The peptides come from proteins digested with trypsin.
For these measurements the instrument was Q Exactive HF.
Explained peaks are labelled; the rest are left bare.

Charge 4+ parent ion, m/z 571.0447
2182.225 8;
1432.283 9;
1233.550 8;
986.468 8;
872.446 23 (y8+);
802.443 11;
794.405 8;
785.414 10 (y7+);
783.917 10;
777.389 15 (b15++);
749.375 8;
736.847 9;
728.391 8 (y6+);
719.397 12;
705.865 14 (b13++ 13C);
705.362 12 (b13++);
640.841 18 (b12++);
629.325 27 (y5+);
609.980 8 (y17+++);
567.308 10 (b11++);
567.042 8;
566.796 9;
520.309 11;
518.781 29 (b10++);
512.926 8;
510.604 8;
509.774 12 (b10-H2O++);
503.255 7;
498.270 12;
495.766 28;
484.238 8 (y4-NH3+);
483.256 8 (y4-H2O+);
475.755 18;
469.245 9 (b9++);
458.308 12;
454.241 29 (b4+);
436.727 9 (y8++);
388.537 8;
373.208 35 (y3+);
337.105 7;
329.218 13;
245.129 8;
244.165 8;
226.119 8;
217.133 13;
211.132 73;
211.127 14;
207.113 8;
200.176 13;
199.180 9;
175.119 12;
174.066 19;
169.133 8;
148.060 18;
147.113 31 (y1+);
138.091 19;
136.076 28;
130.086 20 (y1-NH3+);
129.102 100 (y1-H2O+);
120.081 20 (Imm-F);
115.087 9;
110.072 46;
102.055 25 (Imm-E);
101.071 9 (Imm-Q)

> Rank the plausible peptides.
RPAEPSGNKVPFESGVQQPEK
Certainty: 99%
Alternative assignments: -

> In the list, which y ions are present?
y1, y3, y5, y6, y7, y8 and y17.